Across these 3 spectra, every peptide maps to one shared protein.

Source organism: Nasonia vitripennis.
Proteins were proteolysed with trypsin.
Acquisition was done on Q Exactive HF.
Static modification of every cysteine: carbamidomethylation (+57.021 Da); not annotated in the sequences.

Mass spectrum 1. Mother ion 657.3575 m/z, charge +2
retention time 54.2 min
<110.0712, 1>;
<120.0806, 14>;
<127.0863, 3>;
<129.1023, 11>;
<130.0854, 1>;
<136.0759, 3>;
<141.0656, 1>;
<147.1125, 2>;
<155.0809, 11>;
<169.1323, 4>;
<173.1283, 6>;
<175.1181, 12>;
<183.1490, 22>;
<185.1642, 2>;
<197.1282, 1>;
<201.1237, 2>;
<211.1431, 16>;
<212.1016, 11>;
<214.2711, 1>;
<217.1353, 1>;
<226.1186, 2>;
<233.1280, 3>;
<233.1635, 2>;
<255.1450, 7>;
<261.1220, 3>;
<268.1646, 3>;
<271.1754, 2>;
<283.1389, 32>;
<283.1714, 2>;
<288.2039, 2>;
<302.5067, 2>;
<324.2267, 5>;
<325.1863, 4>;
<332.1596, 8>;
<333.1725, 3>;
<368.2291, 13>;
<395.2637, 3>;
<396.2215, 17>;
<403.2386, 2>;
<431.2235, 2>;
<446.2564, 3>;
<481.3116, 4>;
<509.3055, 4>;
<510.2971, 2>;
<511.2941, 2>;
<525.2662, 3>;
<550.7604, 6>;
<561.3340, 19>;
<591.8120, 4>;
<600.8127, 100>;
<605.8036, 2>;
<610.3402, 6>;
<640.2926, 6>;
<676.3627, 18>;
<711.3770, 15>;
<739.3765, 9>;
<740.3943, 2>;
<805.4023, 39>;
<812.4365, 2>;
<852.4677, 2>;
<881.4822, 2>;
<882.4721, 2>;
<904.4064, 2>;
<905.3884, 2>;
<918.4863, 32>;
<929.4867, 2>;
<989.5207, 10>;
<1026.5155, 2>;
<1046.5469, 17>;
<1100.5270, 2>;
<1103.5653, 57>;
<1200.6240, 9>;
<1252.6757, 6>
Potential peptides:
  LPGGAIEDSSVLR, 0.99
Explained peaks: 600.8127 (y12++); 1103.5653 (y11); 805.4023 (y7); 918.4863 (y8); 283.1389 (int. PGGA); 183.1490 (a2); 561.3340 (y5); 676.3627 (y6); 396.2215 (b5); 1046.5469 (y10); 211.1431 (b2); 368.2291 (a5); 175.1181 (y1); 212.1016 (int. PGG); 155.0809 (int. PG); 989.5207 (y9); 1200.6240 (y12); 509.3055 (b6); 591.8120 (y12-H2O++); 481.3116 (a6); 325.1863 (b4); 268.1646 (b3); 525.2662 (int. PGGAIE); 127.0863 (int. PG-CO); 1026.5155 (b11); 271.1754 (y2-NH3); 288.2039 (y2)

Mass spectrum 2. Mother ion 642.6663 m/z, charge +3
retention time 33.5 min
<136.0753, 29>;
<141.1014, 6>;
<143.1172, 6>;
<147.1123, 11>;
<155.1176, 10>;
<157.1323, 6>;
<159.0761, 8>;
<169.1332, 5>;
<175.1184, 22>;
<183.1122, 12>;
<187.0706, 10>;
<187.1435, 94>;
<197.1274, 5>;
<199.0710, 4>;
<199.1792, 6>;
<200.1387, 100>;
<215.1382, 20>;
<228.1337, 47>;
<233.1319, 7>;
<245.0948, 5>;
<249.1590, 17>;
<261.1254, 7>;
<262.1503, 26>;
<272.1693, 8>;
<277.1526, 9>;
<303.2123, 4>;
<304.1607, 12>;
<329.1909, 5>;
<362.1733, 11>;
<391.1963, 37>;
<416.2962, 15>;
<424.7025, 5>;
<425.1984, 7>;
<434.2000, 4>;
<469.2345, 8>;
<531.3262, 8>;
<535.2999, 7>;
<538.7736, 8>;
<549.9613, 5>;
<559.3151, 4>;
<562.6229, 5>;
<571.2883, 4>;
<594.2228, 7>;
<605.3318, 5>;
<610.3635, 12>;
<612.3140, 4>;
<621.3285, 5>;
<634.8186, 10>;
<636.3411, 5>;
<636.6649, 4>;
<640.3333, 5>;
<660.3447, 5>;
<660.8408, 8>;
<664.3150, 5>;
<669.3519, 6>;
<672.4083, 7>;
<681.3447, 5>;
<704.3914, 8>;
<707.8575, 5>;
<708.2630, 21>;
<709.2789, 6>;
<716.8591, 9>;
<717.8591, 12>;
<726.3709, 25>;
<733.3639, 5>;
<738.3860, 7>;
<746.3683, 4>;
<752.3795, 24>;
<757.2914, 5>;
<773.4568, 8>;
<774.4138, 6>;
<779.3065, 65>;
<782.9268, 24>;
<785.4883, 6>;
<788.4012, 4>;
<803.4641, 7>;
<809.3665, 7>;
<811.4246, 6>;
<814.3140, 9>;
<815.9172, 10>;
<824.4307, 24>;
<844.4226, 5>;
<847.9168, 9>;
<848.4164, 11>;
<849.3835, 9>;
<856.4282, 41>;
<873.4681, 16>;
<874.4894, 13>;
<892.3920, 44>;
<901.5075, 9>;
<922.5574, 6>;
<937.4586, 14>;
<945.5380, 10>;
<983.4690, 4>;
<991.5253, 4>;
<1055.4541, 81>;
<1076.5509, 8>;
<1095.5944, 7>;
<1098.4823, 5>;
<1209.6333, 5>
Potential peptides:
  TIM[Oxidation]LNQNGHQEIDIKR, 0.99
Explained peaks: 200.1387 (y3-NH3++); 187.1435 (a2); 856.4282 (y14++); 726.3709 (y12++); 782.9268 (y13++); 824.4307 (y14-CH4SO++); 175.1184 (y1); 215.1382 (b2); 416.2962 (y3); 717.8591 (y12-NH3++); 362.1733 (b3); 848.4164 (y14-NH3++ 13C); 901.5075 (y7); 847.9168 (y14-NH3++); 531.3262 (y4); 660.8408 (y11-NH3++); 773.4568 (y6); 1095.5944 (y9); 774.4138 (y13-NH3++); 669.3519 (y11++); 197.1274 (b2-H2O); 660.3447 (y11-H2O++); 605.3318 (y10++); 1209.6333 (y10); 303.2123 (y2); 571.2883 (b5-H2O); 636.6649 (precursor-H2O+++)

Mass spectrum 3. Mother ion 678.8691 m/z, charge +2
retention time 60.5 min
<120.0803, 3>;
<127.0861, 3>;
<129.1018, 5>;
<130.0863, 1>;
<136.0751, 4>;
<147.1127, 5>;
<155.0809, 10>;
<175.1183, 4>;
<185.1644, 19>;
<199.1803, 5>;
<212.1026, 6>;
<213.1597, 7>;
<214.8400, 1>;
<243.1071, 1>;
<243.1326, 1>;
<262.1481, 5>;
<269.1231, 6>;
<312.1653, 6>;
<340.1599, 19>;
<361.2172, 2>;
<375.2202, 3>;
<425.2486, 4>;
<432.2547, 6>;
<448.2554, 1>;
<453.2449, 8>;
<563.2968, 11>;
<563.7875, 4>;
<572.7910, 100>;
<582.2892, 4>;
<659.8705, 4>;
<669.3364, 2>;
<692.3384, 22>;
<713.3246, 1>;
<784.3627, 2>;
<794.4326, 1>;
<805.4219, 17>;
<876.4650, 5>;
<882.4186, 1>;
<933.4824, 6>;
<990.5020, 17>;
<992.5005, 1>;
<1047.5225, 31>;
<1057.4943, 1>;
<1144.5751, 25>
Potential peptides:
  LVPGGGAIEMAVSR, 0.99
Explained peaks: 572.7910 (y12++); 1047.5225 (y11); 1144.5751 (y12); 692.3384 (y6); 340.1599 (int. PGGGA); 185.1644 (a2); 805.4219 (y7); 990.5020 (y10); 563.2968 (y5); 155.0809 (int. PG); 453.2449 (int. PGGGAI); 213.1597 (b2); 212.1026 (int. PGG); 269.1231 (int. PGGG); 933.4824 (y9); 432.2547 (y4); 876.4650 (y8); 262.1481 (y2); 563.7875 (y12-H2O++); 175.1183 (y1); 127.0861 (int. PG-CO); 361.2172 (y3); 243.1071 (int. GGGA); 243.1326 (int. IE); 794.4326 (b9)

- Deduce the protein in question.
  T-complex protein 1 subunit gamma (A0A7M6UMW5).

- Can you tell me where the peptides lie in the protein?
  TIMLNQNGHQEIDIKR (185-200), LPGGAIEDSSVLR (207-219), LVPGGGAIEMAVSR (410-423).

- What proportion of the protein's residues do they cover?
  8% coverage, from 43 of 550 residues.